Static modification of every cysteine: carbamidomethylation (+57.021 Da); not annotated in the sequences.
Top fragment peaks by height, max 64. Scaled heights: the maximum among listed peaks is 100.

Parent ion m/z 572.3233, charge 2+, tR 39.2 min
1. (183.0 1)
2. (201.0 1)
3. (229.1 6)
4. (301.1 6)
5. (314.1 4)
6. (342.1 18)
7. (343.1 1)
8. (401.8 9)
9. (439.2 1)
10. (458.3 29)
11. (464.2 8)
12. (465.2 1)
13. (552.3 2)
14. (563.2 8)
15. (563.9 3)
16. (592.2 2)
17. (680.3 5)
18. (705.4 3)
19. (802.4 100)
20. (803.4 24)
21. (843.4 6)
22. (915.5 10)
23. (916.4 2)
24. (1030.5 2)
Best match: IDIPLQYPGK
How sure: 0.99
Formula: C54H86N12O15
Calculated mass: 1142.6336 Da
Matched intensity: 98%
Backbone bonds with an ion: 7 of 9
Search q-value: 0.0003
Neutral mass: 1142.632 Da
Residues the ladder does not order: P8-K10
Peak assignments: 301.1 y3+, 464.2 y4+, 592.2 y5+, 705.4 y6+, 802.4 y7+, 401.8 y7++, 915.5 y8+, 458.3 y8++, 1030.5 y9+, 229.1 b2+, 342.1 b3+, 439.2 b4+, 552.3 b5+, 680.3 b6+, 843.4 b7+, 201.0 a2+, 314.1 a3+, 563.2 prec-H2O++, 465.2 y4+ 13C, 803.4 y7+ 13C, 916.4 y8+ 13C

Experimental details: Synthetic tryptic peptide pools, 1 h LC gradient, Orbitrap Fusion Lumos, DDA with HCD, ion trap CID, ETD fragmentation methods. Precursor fragmentation: CID. The fragment scans are low resolution (about ±0.5 m/z). Material: synthetic peptides.